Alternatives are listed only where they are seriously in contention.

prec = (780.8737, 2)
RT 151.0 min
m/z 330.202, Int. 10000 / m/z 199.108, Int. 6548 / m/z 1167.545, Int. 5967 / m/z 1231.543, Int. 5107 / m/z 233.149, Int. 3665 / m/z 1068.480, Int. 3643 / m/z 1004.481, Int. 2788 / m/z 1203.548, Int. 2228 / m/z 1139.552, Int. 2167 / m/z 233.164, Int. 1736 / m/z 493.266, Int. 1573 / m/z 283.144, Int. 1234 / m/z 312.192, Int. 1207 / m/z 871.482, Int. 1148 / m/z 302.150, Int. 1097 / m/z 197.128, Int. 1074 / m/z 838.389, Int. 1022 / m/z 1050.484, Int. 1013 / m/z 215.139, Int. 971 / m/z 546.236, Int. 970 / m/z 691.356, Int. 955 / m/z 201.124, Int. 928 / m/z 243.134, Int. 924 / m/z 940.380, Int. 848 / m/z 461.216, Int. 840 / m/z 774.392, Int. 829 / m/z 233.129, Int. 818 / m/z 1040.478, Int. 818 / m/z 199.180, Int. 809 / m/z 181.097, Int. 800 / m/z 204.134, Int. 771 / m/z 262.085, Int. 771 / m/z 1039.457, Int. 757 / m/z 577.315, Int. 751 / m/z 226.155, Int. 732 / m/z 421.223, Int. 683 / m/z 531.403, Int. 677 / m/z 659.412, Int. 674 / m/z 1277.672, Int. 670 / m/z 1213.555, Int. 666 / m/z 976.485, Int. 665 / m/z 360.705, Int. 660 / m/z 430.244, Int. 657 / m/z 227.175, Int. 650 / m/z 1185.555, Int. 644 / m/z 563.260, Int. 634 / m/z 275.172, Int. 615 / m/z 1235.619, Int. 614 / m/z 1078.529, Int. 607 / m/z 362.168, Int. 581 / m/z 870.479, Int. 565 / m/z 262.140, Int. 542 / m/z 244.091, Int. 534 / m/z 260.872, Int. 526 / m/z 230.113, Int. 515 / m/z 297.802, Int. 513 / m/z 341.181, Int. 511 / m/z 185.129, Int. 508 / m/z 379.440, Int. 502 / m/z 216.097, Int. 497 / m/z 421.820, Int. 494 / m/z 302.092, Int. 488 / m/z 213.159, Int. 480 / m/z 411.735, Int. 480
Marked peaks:
m/z 233.149: y2 +TL
m/z 330.202: y3 +P
m/z 493.266: y4 +Y
m/z 226.155: b2 +KP
m/z 430.244: b4 +GF
m/z 577.315: b5 +F
m/z 691.356: b6 +N
m/z 838.389: b7 +M(ox)
m/z 1068.480: b9 +TE
m/z 1231.543: b10 +Y
m/z 215.139: y2-H2O
m/z 312.192: y3-H2O
m/z 774.392: b7-CH4SO
m/z 461.216: b8-H2O++
m/z 1004.481: b9-CH4SO
m/z 1167.545: b10-CH4SO
m/z 1203.548: a10
m/z 302.150: int. PGF
m/z 362.168: int. YPT
m/z 563.260: int. PGFFN
Assignment: KPGFFNM(ox)TEYPTL - 99%
Calculated monoisotopic mass: 1559.7330 Da
Precursor mass error: -0.1 ppm
Bond coverage: 8 of 12
From protein: Adenylylsulfate reductase, beta subunit (aspB, Q8KE28)
Residues: 128-140
Species: Chlorobaculum tepidum
Order not shown by the fragments: K1-P2, G3-F4, T8-E9, T12-L13

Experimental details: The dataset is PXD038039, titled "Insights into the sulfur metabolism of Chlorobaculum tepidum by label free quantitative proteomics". Organism(s): Chlorobaculum tepidum TLS. Conditions of this sample: material: whole cell lysate; time: 40 hours post incubation. Protease for the digest: trypsin. Fragmented by HCD.